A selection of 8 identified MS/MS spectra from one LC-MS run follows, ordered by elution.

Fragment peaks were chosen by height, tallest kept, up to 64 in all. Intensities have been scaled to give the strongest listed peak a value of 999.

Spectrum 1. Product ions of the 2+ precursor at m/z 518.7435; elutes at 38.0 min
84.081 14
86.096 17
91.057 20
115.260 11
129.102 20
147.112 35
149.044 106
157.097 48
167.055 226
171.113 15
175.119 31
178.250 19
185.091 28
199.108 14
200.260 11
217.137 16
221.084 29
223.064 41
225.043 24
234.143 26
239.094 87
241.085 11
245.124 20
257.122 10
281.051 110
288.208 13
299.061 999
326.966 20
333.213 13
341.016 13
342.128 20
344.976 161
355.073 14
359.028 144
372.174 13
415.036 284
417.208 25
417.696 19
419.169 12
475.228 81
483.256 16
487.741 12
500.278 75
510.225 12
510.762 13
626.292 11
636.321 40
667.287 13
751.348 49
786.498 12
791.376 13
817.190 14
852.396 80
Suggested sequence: SPTDTSDVSK
Certainty: 90%
Labelled peaks:
84.081 14 Imm-K-NH3
86.096 17 n/a
91.057 20 n/a
115.260 11 n/a
129.102 20 y1-H2O
147.112 35 y1
149.044 106 n/a
157.097 48 a2
167.055 226 n/a
171.113 15 n/a
175.119 31 n/a
178.250 19 n/a
185.091 28 b2
199.108 14 n/a
200.260 11 n/a
217.137 16 n/a
221.084 29 n/a
223.064 41 n/a
225.043 24 n/a
234.143 26 y2
239.094 87 n/a
241.085 11 n/a
245.124 20 n/a
257.122 10 n/a
281.051 110 n/a
288.208 13 n/a
299.061 999 n/a
326.966 20 n/a
333.213 13 y3
341.016 13 n/a
342.128 20 n/a
344.976 161 n/a
355.073 14 n/a
359.028 144 n/a
372.174 13 n/a
415.036 284 n/a
417.208 25 n/a
417.696 19 y8-H2O^2+
419.169 12 n/a
475.228 81 y9^2+
483.256 16 n/a
487.741 12 n/a
500.278 75 n/a
510.225 12 prec-NH3^2+
510.762 13 n/a
626.292 11 n/a
636.321 40 y6
667.287 13 n/a
751.348 49 y7
786.498 12 n/a
791.376 13 n/a
817.190 14 n/a
852.396 80 y8

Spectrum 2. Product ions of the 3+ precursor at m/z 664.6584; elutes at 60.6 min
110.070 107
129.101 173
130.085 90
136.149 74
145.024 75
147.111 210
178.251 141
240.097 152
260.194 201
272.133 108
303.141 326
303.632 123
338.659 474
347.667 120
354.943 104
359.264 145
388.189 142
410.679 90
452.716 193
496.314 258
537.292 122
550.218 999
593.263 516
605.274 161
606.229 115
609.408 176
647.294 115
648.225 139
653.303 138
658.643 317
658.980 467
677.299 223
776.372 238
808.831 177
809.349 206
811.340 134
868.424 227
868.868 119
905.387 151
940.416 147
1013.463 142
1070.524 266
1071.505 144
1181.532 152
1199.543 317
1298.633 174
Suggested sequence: QQTQHAVEGDC[+71.0371]DIHVLK
Certainty: 90%
Labelled peaks:
110.070 107 Imm-H
129.101 173 y1-H2O
130.085 90 y1-NH3
136.149 74 n/a
145.024 75 n/a
147.111 210 y1
178.251 141 n/a
240.097 152 b2-NH3
260.194 201 y2
272.133 108 n/a
303.141 326 b5-H2O^2+
303.632 123 b5-NH3^2+
338.659 474 b6-H2O^2+
347.667 120 b6^2+
354.943 104 n/a
359.264 145 y3
388.189 142 b7-H2O^2+
410.679 90 n/a
452.716 193 b8-H2O^2+
496.314 258 y4
537.292 122 n/a
550.218 999 n/a
593.263 516 n/a
605.274 161 b5-H2O
606.229 115 n/a
609.408 176 y5
647.294 115 n/a
648.225 139 n/a
653.303 138 n/a
658.643 317 prec-H2O^3+
658.980 467 prec-NH3^3+
677.299 223 b6-NH3
776.372 238 b7-NH3
808.831 177 b14-NH3^2+
809.349 206 n/a
811.340 134 n/a
868.424 227 y15^2+
868.868 119 n/a
905.387 151 n/a
940.416 147 n/a
1013.463 142 n/a
1070.524 266 y9
1071.505 144 n/a
1181.532 152 y10-H2O
1199.543 317 y10
1298.633 174 y11

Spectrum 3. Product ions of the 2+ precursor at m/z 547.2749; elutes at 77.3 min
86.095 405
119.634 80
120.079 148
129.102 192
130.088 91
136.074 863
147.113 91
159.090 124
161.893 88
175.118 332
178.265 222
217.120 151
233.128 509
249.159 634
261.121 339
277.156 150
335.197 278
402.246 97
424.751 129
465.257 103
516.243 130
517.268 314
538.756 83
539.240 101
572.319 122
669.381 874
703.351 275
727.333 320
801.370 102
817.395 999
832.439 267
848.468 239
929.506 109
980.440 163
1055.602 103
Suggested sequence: LYNWDVQR
Certainty: 99%
Labelled peaks:
86.095 405 Imm-L/I
119.634 80 n/a
120.079 148 n/a
129.102 192 n/a
130.088 91 n/a
136.074 863 Imm-Y
147.113 91 n/a
159.090 124 Imm-W
161.893 88 n/a
175.118 332 y1
178.265 222 n/a
217.120 151 n/a
233.128 509 n/a
249.159 634 a2
261.121 339 n/a
277.156 150 b2
335.197 278 n/a
402.246 97 y3
424.751 129 n/a
465.257 103 n/a
516.243 130 n/a
517.268 314 y4
538.756 83 prec-NH3^2+
539.240 101 n/a
572.319 122 n/a
669.381 874 n/a
703.351 275 y5
727.333 320 n/a
801.370 102 n/a
817.395 999 y6
832.439 267 n/a
848.468 239 n/a
929.506 109 n/a
980.440 163 y7
1055.602 103 n/a

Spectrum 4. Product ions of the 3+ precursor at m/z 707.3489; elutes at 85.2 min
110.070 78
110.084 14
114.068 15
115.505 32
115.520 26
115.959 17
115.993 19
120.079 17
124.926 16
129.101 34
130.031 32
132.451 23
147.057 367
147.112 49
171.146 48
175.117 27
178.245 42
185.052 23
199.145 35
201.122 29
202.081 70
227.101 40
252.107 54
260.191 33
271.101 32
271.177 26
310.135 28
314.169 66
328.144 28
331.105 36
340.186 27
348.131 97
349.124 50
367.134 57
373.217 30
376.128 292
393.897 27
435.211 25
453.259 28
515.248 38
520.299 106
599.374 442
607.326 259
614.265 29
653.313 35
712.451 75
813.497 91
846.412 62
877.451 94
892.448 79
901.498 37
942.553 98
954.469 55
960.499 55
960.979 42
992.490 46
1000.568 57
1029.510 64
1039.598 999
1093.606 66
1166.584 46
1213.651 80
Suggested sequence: HNDPYITIHHFEQAIER
Certainty: 90%
Labelled peaks:
110.070 78 Imm-H
110.084 14 n/a
114.068 15 n/a
115.505 32 n/a
115.520 26 n/a
115.959 17 n/a
115.993 19 n/a
120.079 17 Imm-F
124.926 16 n/a
129.101 34 n/a
130.031 32 n/a
132.451 23 n/a
147.057 367 n/a
147.112 49 n/a
171.146 48 n/a
175.117 27 y1
178.245 42 n/a
185.052 23 n/a
199.145 35 n/a
201.122 29 n/a
202.081 70 n/a
227.101 40 n/a
252.107 54 b2
260.191 33 n/a
271.101 32 n/a
271.177 26 n/a
310.135 28 n/a
314.169 66 n/a
328.144 28 n/a
331.105 36 n/a
340.186 27 n/a
348.131 97 n/a
349.124 50 b3-H2O
367.134 57 b3
373.217 30 n/a
376.128 292 n/a
393.897 27 n/a
435.211 25 n/a
453.259 28 n/a
515.248 38 n/a
520.299 106 n/a
599.374 442 n/a
607.326 259 n/a
614.265 29 n/a
653.313 35 n/a
712.451 75 n/a
813.497 91 n/a
846.412 62 n/a
877.451 94 y14^2+
892.448 79 y7
901.498 37 n/a
942.553 98 n/a
954.469 55 b8
960.499 55 n/a
960.979 42 n/a
992.490 46 n/a
1000.568 57 n/a
1029.510 64 y8
1039.598 999 n/a
1093.606 66 n/a
1166.584 46 y9
1213.651 80 n/a

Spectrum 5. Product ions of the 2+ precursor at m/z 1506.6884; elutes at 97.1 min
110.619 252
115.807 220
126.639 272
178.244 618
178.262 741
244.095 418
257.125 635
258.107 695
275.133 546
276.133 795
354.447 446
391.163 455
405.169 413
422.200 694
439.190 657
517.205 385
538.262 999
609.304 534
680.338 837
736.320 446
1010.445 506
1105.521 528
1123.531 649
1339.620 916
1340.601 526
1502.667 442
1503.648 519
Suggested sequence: VSDHVAANDTITDYGNQAIQYANEFQQ
Certainty: 90%
Labelled peaks:
110.619 252 n/a
115.807 220 n/a
126.639 272 n/a
178.244 618 n/a
178.262 741 n/a
244.095 418 n/a
257.125 635 y2-H2O
258.107 695 y2-NH3
275.133 546 y2
276.133 795 int(FQ)
354.447 446 n/a
391.163 455 n/a
405.169 413 y3-NH3
422.200 694 y3
439.190 657 b4
517.205 385 n/a
538.262 999 b5
609.304 534 b6
680.338 837 b7
736.320 446 y6
1010.445 506 b10
1105.521 528 b11-H2O
1123.531 649 b11
1339.620 916 b13
1340.601 526 n/a
1502.667 442 b14
1503.648 519 n/a

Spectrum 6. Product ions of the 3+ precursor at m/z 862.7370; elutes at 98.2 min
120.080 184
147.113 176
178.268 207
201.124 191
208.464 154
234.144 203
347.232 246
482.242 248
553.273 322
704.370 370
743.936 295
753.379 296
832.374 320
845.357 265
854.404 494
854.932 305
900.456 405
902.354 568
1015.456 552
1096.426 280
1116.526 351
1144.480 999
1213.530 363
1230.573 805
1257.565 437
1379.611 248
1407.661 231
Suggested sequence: ERADEDEGIEIVNTDFSLAYGSR
Certainty: 90%
Labelled peaks:
120.080 184 Imm-F
147.113 176 n/a
178.268 207 n/a
201.124 191 int(SL)
208.464 154 n/a
234.144 203 n/a
347.232 246 n/a
482.242 248 y4
553.273 322 y5
704.370 370 n/a
743.936 295 n/a
753.379 296 y7
832.374 320 n/a
845.357 265 n/a
854.404 494 n/a
854.932 305 n/a
900.456 405 y8
902.354 568 b8
1015.456 552 n/a
1096.426 280 n/a
1116.526 351 y10
1144.480 999 b10
1213.530 363 y11-NH3
1230.573 805 y11
1257.565 437 b11
1379.611 248 n/a
1407.661 231 n/a

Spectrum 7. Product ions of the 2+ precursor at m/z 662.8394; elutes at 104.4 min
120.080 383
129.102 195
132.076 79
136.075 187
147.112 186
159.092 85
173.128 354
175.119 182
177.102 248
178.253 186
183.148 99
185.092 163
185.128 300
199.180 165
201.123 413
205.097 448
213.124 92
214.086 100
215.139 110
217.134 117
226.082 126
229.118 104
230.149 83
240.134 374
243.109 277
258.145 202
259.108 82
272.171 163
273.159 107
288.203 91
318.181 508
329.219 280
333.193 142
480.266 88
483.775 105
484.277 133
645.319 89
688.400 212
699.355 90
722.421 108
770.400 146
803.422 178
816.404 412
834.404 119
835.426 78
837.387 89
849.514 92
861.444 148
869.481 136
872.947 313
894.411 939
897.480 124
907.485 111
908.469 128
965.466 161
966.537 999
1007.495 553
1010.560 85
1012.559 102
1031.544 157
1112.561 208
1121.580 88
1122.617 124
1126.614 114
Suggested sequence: GFLLGNENFWK
Certainty: 99%
Labelled peaks:
120.080 383 Imm-F
129.102 195 y1-H2O
132.076 79 n/a
136.075 187 n/a
147.112 186 y1
159.092 85 Imm-W
173.128 354 n/a
175.119 182 n/a
177.102 248 a2
178.253 186 n/a
183.148 99 n/a
185.092 163 n/a
185.128 300 n/a
199.180 165 n/a
201.123 413 n/a
205.097 448 b2
213.124 92 n/a
214.086 100 n/a
215.139 110 n/a
217.134 117 n/a
226.082 126 n/a
229.118 104 n/a
230.149 83 n/a
240.134 374 n/a
243.109 277 n/a
258.145 202 n/a
259.108 82 n/a
272.171 163 n/a
273.159 107 n/a
288.203 91 n/a
318.181 508 b3
329.219 280 n/a
333.193 142 y2
480.266 88 y3
483.775 105 n/a
484.277 133 n/a
645.319 89 n/a
688.400 212 n/a
699.355 90 n/a
722.421 108 n/a
770.400 146 n/a
803.422 178 n/a
816.404 412 n/a
834.404 119 n/a
835.426 78 n/a
837.387 89 y6
849.514 92 n/a
861.444 148 n/a
869.481 136 n/a
872.947 313 n/a
894.411 939 y7
897.480 124 n/a
907.485 111 n/a
908.469 128 n/a
965.466 161 n/a
966.537 999 n/a
1007.495 553 y8
1010.560 85 n/a
1012.559 102 n/a
1031.544 157 n/a
1112.561 208 n/a
1121.580 88 n/a
1122.617 124 n/a
1126.614 114 n/a

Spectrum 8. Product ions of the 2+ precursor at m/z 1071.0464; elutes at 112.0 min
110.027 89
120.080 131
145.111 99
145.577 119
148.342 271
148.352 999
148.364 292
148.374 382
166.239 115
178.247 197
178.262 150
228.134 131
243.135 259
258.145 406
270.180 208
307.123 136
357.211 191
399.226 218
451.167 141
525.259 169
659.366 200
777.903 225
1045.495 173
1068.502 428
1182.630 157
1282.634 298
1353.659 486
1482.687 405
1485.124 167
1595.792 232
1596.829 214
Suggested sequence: GVIEFLEATLGFEAEEMKK
Certainty: 90%
Labelled peaks:
110.027 89 n/a
120.080 131 Imm-F
145.111 99 n/a
145.577 119 n/a
148.342 271 n/a
148.352 999 n/a
148.364 292 n/a
148.374 382 n/a
166.239 115 n/a
178.247 197 n/a
178.262 150 n/a
228.134 131 n/a
243.135 259 n/a
258.145 406 n/a
270.180 208 b3
307.123 136 n/a
357.211 191 n/a
399.226 218 b4
451.167 141 n/a
525.259 169 n/a
659.366 200 b6
777.903 225 n/a
1045.495 173 n/a
1068.502 428 y9
1182.630 157 n/a
1282.634 298 y11
1353.659 486 y12
1482.687 405 y13
1485.124 167 n/a
1595.792 232 y14
1596.829 214 n/a

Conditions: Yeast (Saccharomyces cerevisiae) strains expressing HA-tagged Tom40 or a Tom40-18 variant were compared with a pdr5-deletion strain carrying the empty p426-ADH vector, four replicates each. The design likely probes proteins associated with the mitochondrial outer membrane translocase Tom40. The sample: organism: Saccharomyces cerevisiae. Protease used: trypsin. Spectra were acquired by HCD fragmentation.